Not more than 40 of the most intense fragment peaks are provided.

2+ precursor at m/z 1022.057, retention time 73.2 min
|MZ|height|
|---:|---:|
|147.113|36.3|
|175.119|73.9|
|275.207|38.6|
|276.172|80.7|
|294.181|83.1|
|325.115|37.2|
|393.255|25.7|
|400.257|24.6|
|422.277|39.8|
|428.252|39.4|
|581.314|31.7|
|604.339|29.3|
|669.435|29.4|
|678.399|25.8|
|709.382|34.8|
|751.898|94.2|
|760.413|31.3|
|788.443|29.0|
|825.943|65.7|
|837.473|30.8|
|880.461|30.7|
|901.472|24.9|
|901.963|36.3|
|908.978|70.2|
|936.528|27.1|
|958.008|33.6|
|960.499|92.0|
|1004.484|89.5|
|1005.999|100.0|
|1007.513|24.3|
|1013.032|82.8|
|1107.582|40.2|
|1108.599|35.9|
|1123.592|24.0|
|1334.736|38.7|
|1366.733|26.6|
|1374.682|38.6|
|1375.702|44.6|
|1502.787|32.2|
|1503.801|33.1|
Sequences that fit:
1. ILGSGIHNSEVVQGMVFKK - 0.99
Theoretical neutral mass: 2042.0983 Da; Matched intensity: 33%; Protein match: T-complex protein 1 subunit theta (NEMVEDRAFT_v1g244189, A7SBU6); Location: 206-224; Taxon: Nematostella vectensis; Observed mass: 2042.099 Da
Fragment matches: 147.11 [y(1)], 275.21 [y(2)], 422.28 [y(3)], 837.47 [y(7)], 936.53 [y(8)], 1502.79 [y(13)], 751.90 [y(13)(2+)], 880.46 [y(16)(2+)], 908.98 [y(17)(2+)], 428.25 [b(5)], 678.40 [b(7)], 1107.58 [b(11)], 1374.68 [b(14)-17], 400.26 [a(5)], 1503.80 [y(13) M+1]

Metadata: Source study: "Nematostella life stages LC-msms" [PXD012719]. The analysed material came from Nematostella vectensis. The proteins had been digested by trypsin. Acquisition details: instrument Q Exactive, fragmentation HCD.